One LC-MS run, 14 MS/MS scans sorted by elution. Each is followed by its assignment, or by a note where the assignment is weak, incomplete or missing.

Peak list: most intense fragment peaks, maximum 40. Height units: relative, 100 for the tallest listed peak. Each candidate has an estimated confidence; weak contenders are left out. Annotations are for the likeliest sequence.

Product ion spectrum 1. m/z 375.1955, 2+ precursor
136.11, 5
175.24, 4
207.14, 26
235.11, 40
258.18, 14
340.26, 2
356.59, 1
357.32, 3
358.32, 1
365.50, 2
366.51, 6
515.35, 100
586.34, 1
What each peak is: {"y5": 515.35, "y5(2+)": 258.18, "b2": 235.11, "a2": 207.14}
Plausible peptides:
1. YAPEAAK - probable
Precursor mass error: +1.2 ppm

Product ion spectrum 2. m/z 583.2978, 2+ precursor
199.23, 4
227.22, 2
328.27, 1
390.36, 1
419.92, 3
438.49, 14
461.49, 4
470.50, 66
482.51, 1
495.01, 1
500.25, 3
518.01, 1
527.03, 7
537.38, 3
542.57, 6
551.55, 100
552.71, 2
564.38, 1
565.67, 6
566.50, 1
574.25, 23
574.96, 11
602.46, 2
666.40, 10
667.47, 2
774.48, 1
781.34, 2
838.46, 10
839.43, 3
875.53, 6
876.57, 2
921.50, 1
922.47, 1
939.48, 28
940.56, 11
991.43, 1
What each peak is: {"y3": 390.36, "y4": 537.38, "y5": 666.40, "y6": 781.34, "y7": 838.46, "y7(2+)": 419.92, "y8": 939.48, "y8(2+)": 470.50, "y9(2+)": 527.03, "b2": 227.22, "b3": 328.27, "b5": 500.25, "y8-H2O": 921.50, "a2": 199.23, "precursor-H2O(2+)": 574.25, "y5 isotope": 667.47, "y7 isotope": 839.43, "y8 isotope": 940.56}
Plausible peptides:
1. LITGDEM(+15.99)SKR - confident
Precursor mass error: +0.1 ppm

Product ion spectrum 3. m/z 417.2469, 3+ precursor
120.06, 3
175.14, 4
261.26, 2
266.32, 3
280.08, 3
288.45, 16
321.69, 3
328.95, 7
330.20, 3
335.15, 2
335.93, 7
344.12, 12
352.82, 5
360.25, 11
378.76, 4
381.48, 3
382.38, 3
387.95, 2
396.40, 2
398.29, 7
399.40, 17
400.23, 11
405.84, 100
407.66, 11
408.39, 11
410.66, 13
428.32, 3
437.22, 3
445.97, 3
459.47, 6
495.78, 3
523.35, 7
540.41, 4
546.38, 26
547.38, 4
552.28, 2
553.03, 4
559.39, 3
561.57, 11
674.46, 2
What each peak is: {"y2": 261.26, "y3": 360.25, "y4": 459.47, "y5": 546.38, "y6": 674.46, "y10(2+)": 561.57, "b6(2+)": 352.82, "b7(2+)": 396.40, "b8(2+)": 445.97, "a3": 330.20, "b6-H2O(2+) or b6-NH3(2+)": 344.12, "imm(F)": 120.06, "y5 isotope": 547.38}
Plausible peptides:
1. KKTAFQSVVNK - confident
Precursor mass error: -0.1 ppm

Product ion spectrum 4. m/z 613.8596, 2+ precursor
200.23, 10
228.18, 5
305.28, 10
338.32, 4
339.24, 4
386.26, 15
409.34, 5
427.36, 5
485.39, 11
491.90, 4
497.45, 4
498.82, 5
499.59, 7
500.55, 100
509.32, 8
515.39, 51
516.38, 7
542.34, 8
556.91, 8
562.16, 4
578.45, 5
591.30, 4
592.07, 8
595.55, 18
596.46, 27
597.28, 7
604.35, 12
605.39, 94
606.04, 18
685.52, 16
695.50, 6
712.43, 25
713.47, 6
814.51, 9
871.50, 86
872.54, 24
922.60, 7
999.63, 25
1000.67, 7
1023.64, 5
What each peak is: {"y3": 305.28, "y5": 515.39, "y7": 685.52, "y8": 814.51, "y9": 871.50, "y10": 999.63, "y10(2+)": 500.55, "y11(2+)": 556.91, "b2": 228.18, "b5": 542.34, "b7": 712.43, "b9": 922.60, "b10": 1023.64, "y5-H2O": 497.45, "y6-H2O": 596.46, "y9-H2O(2+)": 427.36, "b3-H2O": 338.32, "b7-NH3": 695.50, "a2": 200.23, "y5 isotope": 516.38, "y6-H2O isotope": 597.28, "b7 isotope": 713.47, "y9 isotope": 872.54, "y10 isotope": 1000.67}
Plausible peptides:
1. NIKGEAVPITGK - confident
Precursor mass error: +1.3 ppm
Taxon: Magallana gigas

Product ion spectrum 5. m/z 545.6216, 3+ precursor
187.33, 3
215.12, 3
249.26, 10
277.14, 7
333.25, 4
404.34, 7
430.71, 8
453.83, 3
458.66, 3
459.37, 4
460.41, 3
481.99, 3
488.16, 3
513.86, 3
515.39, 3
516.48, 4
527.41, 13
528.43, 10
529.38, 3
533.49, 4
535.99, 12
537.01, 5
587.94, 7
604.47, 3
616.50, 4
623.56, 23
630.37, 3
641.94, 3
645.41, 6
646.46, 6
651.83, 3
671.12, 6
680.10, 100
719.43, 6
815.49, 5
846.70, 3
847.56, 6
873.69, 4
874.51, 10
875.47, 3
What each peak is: {"y3": 333.25, "y4": 404.34, "y5": 533.49, "y6": 604.47, "y7": 719.43, "y11(2+)": 587.94, "y12(2+)": 623.56, "y13(2+)": 680.10, "b11(2+)": 616.50, "b12(2+)": 651.83, "y5-H2O": 515.39, "a2": 249.26}
Plausible peptides:
1. YIIANNKVDAEAASR - confident
Precursor mass error: +0.4 ppm

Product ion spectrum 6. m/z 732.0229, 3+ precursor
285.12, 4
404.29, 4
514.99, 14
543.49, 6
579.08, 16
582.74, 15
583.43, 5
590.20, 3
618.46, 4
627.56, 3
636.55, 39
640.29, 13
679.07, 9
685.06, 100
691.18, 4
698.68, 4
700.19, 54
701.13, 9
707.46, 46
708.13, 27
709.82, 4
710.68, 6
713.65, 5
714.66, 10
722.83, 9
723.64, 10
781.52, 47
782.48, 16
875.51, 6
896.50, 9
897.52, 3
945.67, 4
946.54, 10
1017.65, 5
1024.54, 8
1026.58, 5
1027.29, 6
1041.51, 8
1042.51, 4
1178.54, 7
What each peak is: {"y6": 781.52, "y7": 896.50, "y13(2+)": 685.06, "y20(2+)": 1026.58, "b16(2+)": 707.46, "b19(3+)": 582.74, "y20-H2O(2+)": 1017.65, "y20-H2O(3+) or y20-NH3(3+)": 679.07, "y6 isotope": 782.48, "y7 isotope": 897.52}
Plausible peptides:
1. AAPGGDKKTESGAGADPSFQFR - probable
Precursor mass error: +0.8 ppm

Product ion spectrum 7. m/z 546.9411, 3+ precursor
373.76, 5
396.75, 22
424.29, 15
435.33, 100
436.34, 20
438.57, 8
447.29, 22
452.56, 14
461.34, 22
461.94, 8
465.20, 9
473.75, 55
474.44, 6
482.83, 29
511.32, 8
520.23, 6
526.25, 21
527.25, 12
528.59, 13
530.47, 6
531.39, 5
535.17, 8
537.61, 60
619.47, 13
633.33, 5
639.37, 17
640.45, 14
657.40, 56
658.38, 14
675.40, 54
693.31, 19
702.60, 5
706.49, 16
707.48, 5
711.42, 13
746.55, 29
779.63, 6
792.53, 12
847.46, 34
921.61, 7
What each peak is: {"y7": 675.40, "y8": 746.55, "y8(2+)": 373.76, "y9": 847.46, "y9(2+)": 424.29, "y10(2+)": 473.75, "b7": 693.31, "b8": 792.53, "b8(2+)": 396.75, "b9(2+)": 447.29, "b10(2+)": 482.83, "b11(2+)": 511.32, "b13(2+)": 633.33, "b15(2+)": 711.42, "y7-H2O": 657.40, "y7-H2O isotope": 658.38}
Plausible peptides:
1. HVGDLGNVTAGEDGVAK - confident
Precursor mass error: +0.3 ppm

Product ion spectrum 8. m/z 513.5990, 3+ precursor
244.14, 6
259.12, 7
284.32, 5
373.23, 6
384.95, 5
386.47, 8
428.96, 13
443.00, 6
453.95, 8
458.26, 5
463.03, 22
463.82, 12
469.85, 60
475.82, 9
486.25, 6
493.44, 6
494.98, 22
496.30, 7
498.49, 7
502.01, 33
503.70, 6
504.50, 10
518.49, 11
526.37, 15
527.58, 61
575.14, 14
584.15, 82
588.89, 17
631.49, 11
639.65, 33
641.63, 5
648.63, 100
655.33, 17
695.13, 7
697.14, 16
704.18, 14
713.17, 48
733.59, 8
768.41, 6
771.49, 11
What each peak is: {"y2": 284.32, "y4": 526.37, "y5": 655.33, "y6": 768.41, "y6(2+)": 384.95, "y7(2+)": 463.03, "y8(2+)": 527.58, "y9(2+)": 584.15, "y10(2+)": 648.63, "y11(2+)": 713.17, "y11(3+)": 475.82, "y12(3+)": 494.98, "b3": 244.14, "b4": 373.23, "b5": 486.25, "b7": 771.49, "b7(2+)": 386.47, "b8(2+)": 443.00, "b12(2+)": 697.14, "y7-H2O(2+)": 453.95, "y8-H2O(2+)": 518.49, "b9-H2O(2+)": 498.49, "a5": 458.26}
Plausible peptides:
1. GGEELERIELEHK - confident
Precursor mass error: +1.0 ppm
Taxon: Magallana gigas

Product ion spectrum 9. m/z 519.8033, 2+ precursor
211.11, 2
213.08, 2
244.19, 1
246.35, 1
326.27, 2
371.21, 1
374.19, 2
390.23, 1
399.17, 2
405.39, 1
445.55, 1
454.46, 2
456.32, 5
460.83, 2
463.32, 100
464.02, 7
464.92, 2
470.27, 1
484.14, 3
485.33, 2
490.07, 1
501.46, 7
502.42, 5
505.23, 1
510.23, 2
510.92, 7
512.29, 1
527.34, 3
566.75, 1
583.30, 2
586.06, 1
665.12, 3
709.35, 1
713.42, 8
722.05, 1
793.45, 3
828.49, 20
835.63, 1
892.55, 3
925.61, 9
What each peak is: {"y4": 456.32, "y5": 527.34, "y6": 713.42, "y7": 828.49, "y8": 925.61, "y8(2+)": 463.32, "b2": 211.11, "b4": 512.29, "b5": 583.30, "b7": 793.45, "b8": 892.55, "y8-H2O(2+)": 454.46, "precursor-H2O(2+)": 510.92}
Plausible peptides:
1. IPDWAPIVK - confident
Precursor mass error: +1.0 ppm

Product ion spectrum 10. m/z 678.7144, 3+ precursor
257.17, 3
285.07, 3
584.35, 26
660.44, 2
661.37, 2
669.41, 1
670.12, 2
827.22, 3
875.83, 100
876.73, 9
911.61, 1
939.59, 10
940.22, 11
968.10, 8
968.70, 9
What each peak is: {"y15(2+)": 827.22, "y16(2+)": 875.83, "y16(3+)": 584.35, "y18(2+)": 939.59, "y19(2+)": 968.10, "b4": 285.07, "a4": 257.17}
Plausible peptides:
1. VGGAPPELILIGKGGEELER - possible

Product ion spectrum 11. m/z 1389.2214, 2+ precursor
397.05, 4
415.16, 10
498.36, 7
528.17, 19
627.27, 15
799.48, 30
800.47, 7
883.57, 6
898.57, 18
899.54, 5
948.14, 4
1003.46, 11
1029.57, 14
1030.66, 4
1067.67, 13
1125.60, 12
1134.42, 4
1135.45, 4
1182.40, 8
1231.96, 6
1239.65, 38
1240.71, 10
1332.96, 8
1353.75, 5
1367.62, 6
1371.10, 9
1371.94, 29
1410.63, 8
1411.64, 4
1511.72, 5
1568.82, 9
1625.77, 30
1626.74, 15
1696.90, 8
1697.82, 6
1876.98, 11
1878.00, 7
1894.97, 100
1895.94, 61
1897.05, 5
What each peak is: {"y4": 498.36, "y7": 799.48, "y8": 898.57, "y9": 1029.57, "y11": 1239.65, "y12": 1353.75, "y13": 1410.63, "y14": 1511.72, "y15": 1568.82, "y16": 1625.77, "y17": 1696.90, "y19": 1894.97, "y19(2+)": 948.14, "y23(2+)": 1182.40, "y24(2+)": 1231.96, "y26(2+)": 1332.96, "b4": 415.16, "b5": 528.17, "b6": 627.27, "b8": 883.57, "b14": 1367.62, "y19-H2O": 1876.98, "b4-H2O": 397.05, "b11-H2O": 1134.42, "b11-NH3": 1135.45, "y10-NH3 or y22(2+)": 1125.60, "y7 isotope": 800.47, "y9 isotope": 1030.66, "y11 isotope": 1240.71, "y13 isotope": 1411.64, "y16 isotope": 1626.74, "y17 isotope": 1697.82, "y19 isotope": 1895.94}
Plausible peptides:
1. (+42.01)-ATTVIVQQPTAGGTGNPLMVSTIEGHR - confident
Precursor mass error: +3.8 ppm

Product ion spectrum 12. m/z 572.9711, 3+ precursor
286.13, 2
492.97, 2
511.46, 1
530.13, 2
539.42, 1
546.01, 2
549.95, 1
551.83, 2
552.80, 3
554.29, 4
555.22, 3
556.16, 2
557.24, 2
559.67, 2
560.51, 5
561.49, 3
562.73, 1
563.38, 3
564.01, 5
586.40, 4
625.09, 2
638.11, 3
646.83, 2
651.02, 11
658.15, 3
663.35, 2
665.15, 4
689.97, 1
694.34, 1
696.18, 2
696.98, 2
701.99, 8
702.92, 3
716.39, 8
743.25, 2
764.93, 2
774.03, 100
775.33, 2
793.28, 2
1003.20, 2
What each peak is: {"y11(2+)": 586.40, "y13(2+)": 716.39, "y14(2+)": 774.03, "y14-H2O(2+)": 764.93, "y12(2+) or b13(2+)": 651.02}
Plausible peptides:
1. AVDMELDATAILGNKR - probable
Precursor mass error: +2.2 ppm
Taxon: Magallana gigas

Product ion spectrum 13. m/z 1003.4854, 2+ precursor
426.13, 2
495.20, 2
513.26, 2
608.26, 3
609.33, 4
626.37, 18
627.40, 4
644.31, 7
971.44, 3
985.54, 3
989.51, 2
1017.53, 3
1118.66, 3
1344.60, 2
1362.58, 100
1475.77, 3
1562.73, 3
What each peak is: {"y9": 1017.53, "y10": 1118.66, "y12": 1362.58, "y13": 1475.77, "y14": 1562.73, "b6": 644.31, "b9": 989.51, "y12-H2O": 1344.60, "b4-H2O": 426.13, "b5-H2O": 513.26, "b6-H2O": 626.37, "b9-H2O": 971.44}
Plausible peptides:
1. ESNLSIPFTPEDIADETK - probable
Precursor mass error: +1.7 ppm

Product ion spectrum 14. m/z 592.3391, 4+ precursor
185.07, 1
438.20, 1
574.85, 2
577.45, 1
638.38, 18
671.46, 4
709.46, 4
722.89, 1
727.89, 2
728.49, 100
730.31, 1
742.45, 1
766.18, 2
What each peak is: {"y6": 742.45, "y16(3+)": 638.38, "y18(3+)": 709.46, "y19(3+)": 728.49, "y20(3+)": 766.18}
Plausible peptides:
1. ALGNVLEEEAKENKVILDLLR - probable
Precursor mass error: +2.4 ppm

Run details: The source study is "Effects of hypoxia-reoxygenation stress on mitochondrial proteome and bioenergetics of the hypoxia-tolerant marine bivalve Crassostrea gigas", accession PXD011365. The specimen is from Magallana gigas. The sample: material: gill mitochondria. Cleaved with trypsin. Tandem mass spectra were obtained by CID. MS2 resolution: low (0.5 m/z tolerance).